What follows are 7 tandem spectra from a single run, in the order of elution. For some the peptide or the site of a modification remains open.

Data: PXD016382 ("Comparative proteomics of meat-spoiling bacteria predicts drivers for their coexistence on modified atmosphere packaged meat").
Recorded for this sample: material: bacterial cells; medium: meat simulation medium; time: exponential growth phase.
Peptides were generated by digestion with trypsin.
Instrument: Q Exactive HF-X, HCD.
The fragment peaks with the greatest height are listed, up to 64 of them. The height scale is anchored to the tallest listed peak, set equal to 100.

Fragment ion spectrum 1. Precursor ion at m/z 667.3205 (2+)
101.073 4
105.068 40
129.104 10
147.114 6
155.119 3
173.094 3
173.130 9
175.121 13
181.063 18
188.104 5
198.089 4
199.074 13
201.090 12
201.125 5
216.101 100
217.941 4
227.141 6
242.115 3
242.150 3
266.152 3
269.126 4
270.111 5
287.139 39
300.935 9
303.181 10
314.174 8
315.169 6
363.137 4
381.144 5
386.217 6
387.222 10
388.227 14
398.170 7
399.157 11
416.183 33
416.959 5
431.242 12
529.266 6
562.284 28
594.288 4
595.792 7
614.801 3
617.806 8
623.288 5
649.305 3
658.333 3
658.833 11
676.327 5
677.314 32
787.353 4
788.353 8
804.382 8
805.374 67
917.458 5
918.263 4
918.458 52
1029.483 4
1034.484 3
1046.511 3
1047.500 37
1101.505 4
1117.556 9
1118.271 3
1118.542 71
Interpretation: SQAEIQN(+0.98)MQQR
Chance of being right: 0.95
Modifications: deamidation on N7 | Calculated mass: 1332.6092 Da | Mass error: +12.9 ppm | Share of listed intensity explained: 70% | Bonds covered: 9 of 10 | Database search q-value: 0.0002
Ions assigned:
101.073 4 immonium Q
105.068 40 ?
129.104 10 ?
147.114 6 ?
155.119 3 ?
173.094 3 internal AE-CO
173.130 9 ?
175.121 13 y1
181.063 18 ?
188.104 5 a2
198.089 4 b2-H2O
199.074 13 b2-NH3
201.090 12 internal AE
201.125 5 ?
216.101 100 b2
217.941 4 ?
227.141 6 ?
242.115 3 ?
242.150 3 ?
266.152 3 ?
269.126 4 b3-H2O
270.111 5 b3-NH3
287.139 39 b3
300.935 9 ?
303.181 10 y2
314.174 8 internal AEI
315.169 6 ?
363.137 4 ?
381.144 5 ?
386.217 6 ?
387.222 10 ?
388.227 14 ?
398.170 7 b4-H2O
399.157 11 b4-NH3
416.183 33 b4
416.959 5 ?
431.242 12 y3
529.266 6 b5
562.284 28 y4
594.288 4 ?
595.792 7 ?
614.801 3 y10-H2O++
617.806 8 ?
623.288 5 ?
649.305 3 ?
658.333 3 ?
658.833 11 ?
676.327 5 ?
677.314 32 y5
787.353 4 ?
788.353 8 y6-NH3
804.382 8 ?
805.374 67 y6
917.458 5 ?
918.263 4 ?
918.458 52 y7
1029.483 4 y8-H2O
1034.484 3 ?
1046.511 3 ?
1047.500 37 y8
1101.505 4 y9-NH3
1117.556 9 ?
1118.271 3 ?
1118.542 71 y9

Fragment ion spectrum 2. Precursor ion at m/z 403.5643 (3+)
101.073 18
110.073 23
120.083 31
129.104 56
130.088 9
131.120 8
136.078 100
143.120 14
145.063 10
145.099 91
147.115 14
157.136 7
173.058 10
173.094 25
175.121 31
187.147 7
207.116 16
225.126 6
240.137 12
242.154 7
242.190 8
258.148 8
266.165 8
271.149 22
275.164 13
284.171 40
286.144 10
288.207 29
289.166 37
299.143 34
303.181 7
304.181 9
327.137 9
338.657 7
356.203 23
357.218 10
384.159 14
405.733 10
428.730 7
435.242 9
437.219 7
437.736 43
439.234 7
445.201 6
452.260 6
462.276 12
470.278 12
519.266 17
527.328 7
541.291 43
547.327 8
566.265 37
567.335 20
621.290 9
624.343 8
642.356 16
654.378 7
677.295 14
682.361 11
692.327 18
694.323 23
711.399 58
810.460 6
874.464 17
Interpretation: N(+0.98)GIIKDPSVHK
Chance of being right: 0.99
Modifications: deamidation on N1 | Calculated mass: 1207.6561 Da | Mass error: +12.4 ppm | Share of listed intensity explained: 23% | Bonds covered: 8 of 10 | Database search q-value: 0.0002
Ions assigned:
101.073 18 ?
110.073 23 immonium H
120.083 31 ?
129.104 56 y1-H2O
130.088 9 y1-NH3
131.120 8 ?
136.078 100 ?
143.120 14 ?
145.063 10 a2
145.099 91 ?
147.115 14 y1
157.136 7 ?
173.058 10 b2
173.094 25 ?
175.121 31 ?
187.147 7 ?
207.116 16 ?
225.126 6 ?
240.137 12 ?
242.154 7 ?
242.190 8 ?
258.148 8 a3
266.165 8 y2-H2O
271.149 22 ?
275.164 13 y5-H2O++
284.171 40 ?
286.144 10 b3
288.207 29 ?
289.166 37 ?
299.143 34 ?
303.181 7 ?
304.181 9 ?
327.137 9 ?
338.657 7 ?
356.203 23 ?
357.218 10 internal IKD
384.159 14 ?
405.733 10 y7++
428.730 7 ?
435.242 9 ?
437.219 7 ?
437.736 43 ?
439.234 7 ?
445.201 6 ?
452.260 6 ?
462.276 12 y8++
470.278 12 y4
519.266 17 ?
527.328 7 b5
541.291 43 ?
547.327 8 y10++
566.265 37 ?
567.335 20 y5
621.290 9 ?
624.343 8 b6-H2O
642.356 16 b6
654.378 7 ?
677.295 14 ?
682.361 11 y6
692.327 18 ?
694.323 23 ?
711.399 58 ?
810.460 6 y7
874.464 17 ?

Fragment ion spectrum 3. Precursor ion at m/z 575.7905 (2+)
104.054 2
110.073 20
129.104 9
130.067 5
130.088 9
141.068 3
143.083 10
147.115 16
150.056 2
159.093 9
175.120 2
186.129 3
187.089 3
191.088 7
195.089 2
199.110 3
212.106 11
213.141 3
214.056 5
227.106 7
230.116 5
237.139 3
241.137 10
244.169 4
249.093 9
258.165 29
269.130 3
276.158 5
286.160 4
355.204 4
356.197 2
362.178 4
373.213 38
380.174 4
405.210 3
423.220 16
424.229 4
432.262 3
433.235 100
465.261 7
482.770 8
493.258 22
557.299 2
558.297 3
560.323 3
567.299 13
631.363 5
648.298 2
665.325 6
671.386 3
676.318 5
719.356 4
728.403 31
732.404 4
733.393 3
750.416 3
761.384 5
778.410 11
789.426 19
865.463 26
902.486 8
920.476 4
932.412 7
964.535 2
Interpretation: GTAMGTAQSIGR isolated at M+1
Chance of being right: 0.85
Alternative assignments: none of these (0.15)
Modifications: none | Calculated mass: 1148.5608 Da | Share of listed intensity explained: 10% | Bonds covered: 7 of 11 | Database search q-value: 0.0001
Ions assigned:
104.054 2 immonium M
110.073 20 ?
129.104 9 ?
130.067 5 ?
130.088 9 ?
141.068 3 b2-H2O
143.083 10 ?
147.115 16 ?
150.056 2 ?
159.093 9 ?
175.120 2 y1
186.129 3 ?
187.089 3 ?
191.088 7 ?
195.089 2 ?
199.110 3 ?
212.106 11 b3-H2O
213.141 3 ?
214.056 5 ?
227.106 7 ?
230.116 5 b3
237.139 3 ?
241.137 10 ?
244.169 4 ?
249.093 9 ?
258.165 29 ?
269.130 3 ?
276.158 5 ?
286.160 4 ?
355.204 4 ?
356.197 2 ?
362.178 4 ?
373.213 38 ?
380.174 4 ?
405.210 3 ?
423.220 16 ?
424.229 4 ?
432.262 3 y4
433.235 100 ?
465.261 7 ?
482.770 8 ?
493.258 22 ?
557.299 2 ?
558.297 3 ?
560.323 3 y5
567.299 13 ?
631.363 5 y6
648.298 2 ?
665.325 6 ?
671.386 3 ?
676.318 5 ?
719.356 4 ?
728.403 31 ?
732.404 4 y7
733.393 3 ?
750.416 3 ?
761.384 5 ?
778.410 11 ?
789.426 19 y8
865.463 26 ?
902.486 8 ?
920.476 4 y9
932.412 7 ?
964.535 2 ?

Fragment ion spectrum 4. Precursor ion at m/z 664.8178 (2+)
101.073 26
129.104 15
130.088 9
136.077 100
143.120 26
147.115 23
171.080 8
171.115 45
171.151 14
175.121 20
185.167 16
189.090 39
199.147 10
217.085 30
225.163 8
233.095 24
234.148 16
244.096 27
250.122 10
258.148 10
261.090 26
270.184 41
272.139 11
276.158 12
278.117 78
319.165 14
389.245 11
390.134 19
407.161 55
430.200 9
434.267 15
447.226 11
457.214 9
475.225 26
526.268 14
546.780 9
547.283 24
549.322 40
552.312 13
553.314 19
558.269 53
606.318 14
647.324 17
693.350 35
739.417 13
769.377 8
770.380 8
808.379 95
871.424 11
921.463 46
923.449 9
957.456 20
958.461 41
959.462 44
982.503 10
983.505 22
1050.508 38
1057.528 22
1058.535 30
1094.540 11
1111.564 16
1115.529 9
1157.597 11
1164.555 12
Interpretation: YNEIDSGDSLSK isolated at M+1
Chance of being right: 0.99
Modifications: none | Calculated mass: 1326.5939 Da | Share of listed intensity explained: 40% | Bonds covered: 9 of 11 | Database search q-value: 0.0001
Ions assigned:
101.073 26 ?
129.104 15 y1-H2O
130.088 9 y1-NH3
136.077 100 immonium Y
143.120 26 ?
147.115 23 y1
171.080 8 ?
171.115 45 ?
171.151 14 ?
175.121 20 ?
185.167 16 ?
189.090 39 ?
199.147 10 ?
217.085 30 ?
225.163 8 ?
233.095 24 ?
234.148 16 y2
244.096 27 ?
250.122 10 a2
258.148 10 ?
261.090 26 b2-NH3
270.184 41 ?
272.139 11 ?
276.158 12 ?
278.117 78 b2
319.165 14 ?
389.245 11 ?
390.134 19 b3-NH3
407.161 55 b3
430.200 9 ?
434.267 15 y4
447.226 11 ?
457.214 9 ?
475.225 26 ?
526.268 14 ?
546.780 9 ?
547.283 24 ?
549.322 40 ?
552.312 13 ?
553.314 19 ?
558.269 53 ?
606.318 14 y6
647.324 17 ?
693.350 35 y7
739.417 13 ?
769.377 8 ?
770.380 8 ?
808.379 95 y8
871.424 11 ?
921.463 46 y9
923.449 9 ?
957.456 20 ?
958.461 41 ?
959.462 44 ?
982.503 10 ?
983.505 22 ?
1050.508 38 y10
1057.528 22 ?
1058.535 30 ?
1094.540 11 ?
1111.564 16 ?
1115.529 9 ?
1157.597 11 ?
1164.555 12 y11

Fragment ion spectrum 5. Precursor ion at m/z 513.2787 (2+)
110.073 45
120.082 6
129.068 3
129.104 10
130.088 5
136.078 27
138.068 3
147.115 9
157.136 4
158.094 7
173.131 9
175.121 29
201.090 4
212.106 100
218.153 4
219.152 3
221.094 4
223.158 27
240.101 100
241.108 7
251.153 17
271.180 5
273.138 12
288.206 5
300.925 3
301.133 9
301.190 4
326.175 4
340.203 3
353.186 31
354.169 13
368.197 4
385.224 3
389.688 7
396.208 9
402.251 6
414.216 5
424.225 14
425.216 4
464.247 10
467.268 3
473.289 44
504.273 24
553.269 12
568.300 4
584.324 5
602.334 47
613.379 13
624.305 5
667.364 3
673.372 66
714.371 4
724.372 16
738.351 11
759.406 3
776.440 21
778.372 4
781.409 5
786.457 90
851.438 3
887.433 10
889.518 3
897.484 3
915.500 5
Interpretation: QE(-18.01)LAEANLR
Chance of being right: 0.80
Alternative assignments: none of these (0.20)
Ions assigned:
110.073 45 ?
120.082 6 ?
129.068 3 ?
129.104 10 ?
130.088 5 ?
136.078 27 ?
138.068 3 ?
147.115 9 ?
157.136 4 ?
158.094 7 y1-NH3
173.131 9 ?
175.121 29 y1
201.090 4 internal AE
212.106 100 a2
218.153 4 ?
219.152 3 ?
221.094 4 ?
223.158 27 ?
240.101 100 b2
241.108 7 ?
251.153 17 ?
271.180 5 y2-NH3
273.138 12 ?
288.206 5 y2
300.925 3 ?
301.133 9 ?
301.190 4 ?
326.175 4 ?
340.203 3 ?
353.186 31 b3
354.169 13 ?
368.197 4 ?
385.224 3 y3-NH3
389.688 7 ?
396.208 9 ?
402.251 6 y3
414.216 5 ?
424.225 14 b4
425.216 4 ?
464.247 10 ?
467.268 3 ?
473.289 44 y4
504.273 24 prec-H2O++
553.269 12 b5
568.300 4 ?
584.324 5 y5-H2O
602.334 47 y5
613.379 13 ?
624.305 5 b6
667.364 3 ?
673.372 66 y6
714.371 4 ?
724.372 16 ?
738.351 11 b7
759.406 3 ?
776.440 21 ?
778.372 4 ?
781.409 5 ?
786.457 90 y7
851.438 3 b8
887.433 10 ?
889.518 3 ?
897.484 3 y8
915.500 5 ?

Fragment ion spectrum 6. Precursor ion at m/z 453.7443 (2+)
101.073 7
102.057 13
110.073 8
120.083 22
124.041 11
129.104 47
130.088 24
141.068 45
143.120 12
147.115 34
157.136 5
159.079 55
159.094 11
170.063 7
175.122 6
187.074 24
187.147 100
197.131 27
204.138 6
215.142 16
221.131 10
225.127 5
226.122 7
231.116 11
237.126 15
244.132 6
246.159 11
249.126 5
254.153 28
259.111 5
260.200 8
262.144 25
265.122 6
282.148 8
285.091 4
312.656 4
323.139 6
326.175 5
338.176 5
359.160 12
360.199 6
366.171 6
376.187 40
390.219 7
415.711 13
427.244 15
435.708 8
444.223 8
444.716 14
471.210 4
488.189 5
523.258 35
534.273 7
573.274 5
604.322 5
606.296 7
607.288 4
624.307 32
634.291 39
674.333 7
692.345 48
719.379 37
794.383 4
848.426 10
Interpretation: TLGTGSWGK
Chance of being right: 0.99
Modifications: none | Calculated mass: 905.4607 Da | Mass error: +14.7 ppm | Share of listed intensity explained: 35% | Bonds covered: 5 of 8 | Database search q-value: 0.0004 | From protein: Aldehyde-alcohol dehydrogenase (adhE, A0AB35G039) | Organism: Leuconostoc gelidum
Ions assigned:
101.073 7 ?
102.057 13 ?
110.073 8 ?
120.083 22 ?
124.041 11 ?
129.104 47 y1-H2O
130.088 24 y1-NH3
141.068 45 ?
143.120 12 ?
147.115 34 y1
157.136 5 ?
159.079 55 ?
159.094 11 immonium W
170.063 7 ?
175.122 6 ?
187.074 24 ?
187.147 100 a2
197.131 27 b2-H2O
204.138 6 y2
215.142 16 b2
221.131 10 ?
225.127 5 ?
226.122 7 ?
231.116 11 ?
237.126 15 ?
244.132 6 ?
246.159 11 ?
249.126 5 ?
254.153 28 b3-H2O
259.111 5 ?
260.200 8 ?
262.144 25 ?
265.122 6 ?
282.148 8 ?
285.091 4 ?
312.656 4 ?
323.139 6 ?
326.175 5 ?
338.176 5 ?
359.160 12 ?
360.199 6 ?
366.171 6 ?
376.187 40 ?
390.219 7 y3
415.711 13 ?
427.244 15 ?
435.708 8 ?
444.223 8 ?
444.716 14 ?
471.210 4 ?
488.189 5 ?
523.258 35 ?
534.273 7 y5
573.274 5 ?
604.322 5 ?
606.296 7 ?
607.288 4 ?
624.307 32 ?
634.291 39 ?
674.333 7 y7-H2O
692.345 48 y7
719.379 37 ?
794.383 4 ?
848.426 10 ?

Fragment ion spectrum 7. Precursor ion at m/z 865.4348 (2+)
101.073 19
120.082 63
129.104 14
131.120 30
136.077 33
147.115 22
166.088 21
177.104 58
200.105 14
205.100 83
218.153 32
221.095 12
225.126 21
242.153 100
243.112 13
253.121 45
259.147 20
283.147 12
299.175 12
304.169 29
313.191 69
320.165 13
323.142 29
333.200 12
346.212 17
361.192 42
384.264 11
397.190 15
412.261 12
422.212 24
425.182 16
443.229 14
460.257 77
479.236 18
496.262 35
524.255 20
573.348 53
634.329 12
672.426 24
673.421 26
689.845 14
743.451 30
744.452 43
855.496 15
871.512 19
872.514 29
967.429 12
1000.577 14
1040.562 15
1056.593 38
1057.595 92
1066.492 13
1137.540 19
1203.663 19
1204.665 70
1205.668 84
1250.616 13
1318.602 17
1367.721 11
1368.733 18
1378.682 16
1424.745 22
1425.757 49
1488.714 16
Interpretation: LQAVGELHTN(+0.98)ADQVSF
Chance of being right: 0.80
Alternative assignments: none of these (0.20)
Ions assigned:
101.073 19 immonium Q
120.082 63 immonium F
129.104 14 ?
131.120 30 ?
136.077 33 ?
147.115 22 ?
166.088 21 y1
177.104 58 ?
200.105 14 ?
205.100 83 ?
218.153 32 ?
221.095 12 ?
225.126 21 b2-NH3
242.153 100 b2
243.112 13 ?
253.121 45 y2
259.147 20 ?
283.147 12 ?
299.175 12 internal QAV
304.169 29 ?
313.191 69 b3
320.165 13 ?
323.142 29 ?
333.200 12 ?
346.212 17 ?
361.192 42 ?
384.264 11 a4
397.190 15 ?
412.261 12 b4
422.212 24 ?
425.182 16 internal HTN(+0.98)A
443.229 14 ?
460.257 77 ?
479.236 18 ?
496.262 35 ?
524.255 20 ?
573.348 53 ?
634.329 12 ?
672.426 24 ?
673.421 26 ?
689.845 14 b13++
743.451 30 ?
744.452 43 ?
855.496 15 ?
871.512 19 ?
872.514 29 ?
967.429 12 ?
1000.577 14 ?
1040.562 15 ?
1056.593 38 ?
1057.595 92 ?
1066.492 13 ?
1137.540 19 ?
1203.663 19 ?
1204.665 70 ?
1205.668 84 ?
1250.616 13 b12
1318.602 17 y12
1367.721 11 ?
1368.733 18 ?
1378.682 16 b13
1424.745 22 ?
1425.757 49 ?
1488.714 16 y14